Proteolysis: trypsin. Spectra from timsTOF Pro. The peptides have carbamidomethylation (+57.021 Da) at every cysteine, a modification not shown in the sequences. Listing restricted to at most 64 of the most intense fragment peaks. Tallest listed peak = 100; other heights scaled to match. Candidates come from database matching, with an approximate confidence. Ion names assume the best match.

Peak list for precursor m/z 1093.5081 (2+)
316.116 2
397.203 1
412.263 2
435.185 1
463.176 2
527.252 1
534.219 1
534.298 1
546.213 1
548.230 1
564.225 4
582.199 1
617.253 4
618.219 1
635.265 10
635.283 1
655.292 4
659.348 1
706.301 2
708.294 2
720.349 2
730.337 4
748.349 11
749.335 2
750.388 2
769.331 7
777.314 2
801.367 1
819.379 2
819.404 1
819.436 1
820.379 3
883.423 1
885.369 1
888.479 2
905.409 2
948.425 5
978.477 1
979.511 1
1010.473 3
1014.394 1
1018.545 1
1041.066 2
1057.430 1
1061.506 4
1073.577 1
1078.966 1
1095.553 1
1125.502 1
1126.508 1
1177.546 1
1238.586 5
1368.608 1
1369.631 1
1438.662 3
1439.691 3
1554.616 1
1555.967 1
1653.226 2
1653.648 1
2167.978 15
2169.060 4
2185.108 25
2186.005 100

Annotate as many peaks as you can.
397.20 y3
655.29 y5
769.33 y6
1010.47 y8
1125.50 y9
1238.59 y10
1438.66 y12
435.19 b4
564.23 b5
635.27 b6
748.35 b7
819.38 b8
948.43 b9
1061.51 b10
546.21 b5-H2O
617.25 b6-H2O
730.34 b7-H2O
801.37 b8-H2O
720.35 a7
2186.01 parent
463.18 int(AFDE)
1126.51 y9 M+1

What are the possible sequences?
TAFDEAIAELDQLNEESYK
Confidence: 0.99